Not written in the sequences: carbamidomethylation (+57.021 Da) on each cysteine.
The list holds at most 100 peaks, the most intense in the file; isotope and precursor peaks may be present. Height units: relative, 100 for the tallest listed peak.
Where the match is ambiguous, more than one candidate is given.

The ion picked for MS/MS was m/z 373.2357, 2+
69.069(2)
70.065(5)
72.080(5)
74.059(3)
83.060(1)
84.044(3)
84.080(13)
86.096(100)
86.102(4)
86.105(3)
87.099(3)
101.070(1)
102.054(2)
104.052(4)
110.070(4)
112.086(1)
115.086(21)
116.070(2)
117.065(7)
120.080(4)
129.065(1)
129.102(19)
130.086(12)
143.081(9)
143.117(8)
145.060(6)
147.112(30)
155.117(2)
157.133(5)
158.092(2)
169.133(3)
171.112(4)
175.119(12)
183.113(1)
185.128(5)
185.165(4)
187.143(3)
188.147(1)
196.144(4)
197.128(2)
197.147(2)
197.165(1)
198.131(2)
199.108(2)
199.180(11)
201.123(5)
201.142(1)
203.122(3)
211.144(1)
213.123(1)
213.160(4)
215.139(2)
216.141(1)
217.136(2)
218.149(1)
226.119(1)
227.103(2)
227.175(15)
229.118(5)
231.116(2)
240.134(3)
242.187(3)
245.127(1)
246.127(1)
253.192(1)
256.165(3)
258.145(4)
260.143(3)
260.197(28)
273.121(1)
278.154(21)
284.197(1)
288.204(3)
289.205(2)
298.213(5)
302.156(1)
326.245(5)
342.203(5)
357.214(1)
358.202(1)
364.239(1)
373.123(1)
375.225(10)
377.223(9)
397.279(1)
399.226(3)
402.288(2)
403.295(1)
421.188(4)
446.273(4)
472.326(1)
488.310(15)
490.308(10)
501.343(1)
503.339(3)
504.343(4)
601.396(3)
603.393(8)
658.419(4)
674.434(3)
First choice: AALLVMK - 99%
Formula: C34H64N8O8S
Calculated mass: 744.4568 Da
Precursor mass error: +0.1 ppm
Bond coverage: 6 of 6
Observed mass: 744.457 Da
Residues whose order the peaks leave open: none
Peak labels: imm. L/I 86.096; y1 147.112; a2 115.086; y2 278.154; y1-H2O 129.102; internal LL 227.175; imm. K-NH3 84.080; y1-NH3 130.086; internal LL-CO 199.180; y4 490.308; y3 377.223; b2 143.081; y5 603.393; internal ALL 298.213; internal AL 185.128; internal LLV 326.245; internal AL-CO 157.133; imm. V 72.080; internal LV-CO 185.165; internal LV 213.160; imm. M 104.052; y6 674.434; internal VM-CO 203.122; y2-H2O 260.143; imm. L/I M+1 87.099; b3 256.165; internal VM 231.116; internal ALLV 397.279

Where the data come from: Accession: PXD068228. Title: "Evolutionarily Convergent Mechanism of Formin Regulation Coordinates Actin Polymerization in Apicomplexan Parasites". Sampled organism(s): Toxoplasma gondii ME49. Proteolytic enzyme: trypsin. The measurements were made on Orbitrap Eclipse.